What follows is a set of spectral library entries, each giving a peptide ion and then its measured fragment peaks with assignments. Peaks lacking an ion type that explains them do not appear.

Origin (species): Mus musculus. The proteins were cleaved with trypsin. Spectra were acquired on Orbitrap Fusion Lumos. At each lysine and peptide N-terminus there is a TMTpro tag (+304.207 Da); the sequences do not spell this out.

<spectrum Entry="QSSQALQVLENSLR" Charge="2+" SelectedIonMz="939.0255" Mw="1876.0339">
<mz>158.093 175.119 288.202 305.215 374.168 405.279 433.273 472.249 489.278 520.306 579.345 607.337 618.318 731.405 735.397 806.432 830.472 919.517 958.524 1047.575 1071.617 1142.650 1146.648 1270.716 1357.752 1444.777</mz>
<rel_int>16 72 12 42 11 39 100 14 80 30 16 23 19 31 41 70 20 52 17 45 26 25 24 16 12 25</rel_int>
<label>"y1-NH3" "y1" "y2" "tag ion" "int(SSQA)" "a1" "b1" "y4-NH3" "y4" "b2" "a3" "b3" "y5" "y6" "b4" "b5" "y7" "b6" "y8" "b7" "y9" "y10" "b8" "y11" "y12" "y13"</label>
</spectrum>
Probability correct: 0.99